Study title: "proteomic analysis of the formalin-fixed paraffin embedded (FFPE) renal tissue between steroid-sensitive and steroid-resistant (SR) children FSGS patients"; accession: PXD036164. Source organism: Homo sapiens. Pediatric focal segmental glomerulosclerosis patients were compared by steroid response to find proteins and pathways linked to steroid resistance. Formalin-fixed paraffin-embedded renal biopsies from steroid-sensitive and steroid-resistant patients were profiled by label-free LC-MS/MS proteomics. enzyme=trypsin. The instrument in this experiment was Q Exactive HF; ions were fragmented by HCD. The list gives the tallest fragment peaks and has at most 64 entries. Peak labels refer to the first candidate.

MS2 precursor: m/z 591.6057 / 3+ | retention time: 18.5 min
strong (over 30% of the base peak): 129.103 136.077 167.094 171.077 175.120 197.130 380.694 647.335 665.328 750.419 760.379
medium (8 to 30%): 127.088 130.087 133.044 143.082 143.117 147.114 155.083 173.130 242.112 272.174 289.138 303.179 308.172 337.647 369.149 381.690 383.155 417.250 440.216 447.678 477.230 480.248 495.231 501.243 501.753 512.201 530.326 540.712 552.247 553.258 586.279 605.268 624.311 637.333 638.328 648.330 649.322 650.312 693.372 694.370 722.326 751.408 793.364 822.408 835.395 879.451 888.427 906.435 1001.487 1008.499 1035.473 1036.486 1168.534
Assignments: 175.120 y1 +R | 417.250 y3 +LE | 530.326 y4 +I | 750.419 y6 +GY | 879.451 y7 +E | 1008.499 y8 +E | 1168.534 y9 +C[Carbamidomethyl] | 308.172 b2 +H[Carbamidomethyl]L | 605.268 b4 +C[Carbamidomethyl]H | 383.155 b5^2 +C[Carbamidomethyl] | 447.678 b6^2 +E | 512.201 b7^2 +E | 540.712 b8^2 +G | 167.094 a1 | 440.216 a3 | 133.044 immonium C(cam) | 136.077 immonium Y
Match: H[Carbamidomethyl]LC[Carbamidomethyl]HC[Carbamidomethyl]EEGYILER
Confidence: 55%
Also possible: [Carbamidomethyl]-HLC[Carbamidomethyl]HC[Carbamidomethyl]EEGYILER, 10%; HLC[Carbamidomethyl]H[Carbamidomethyl]C[Carbamidomethyl]EEGYILER, 5%; something else, 30%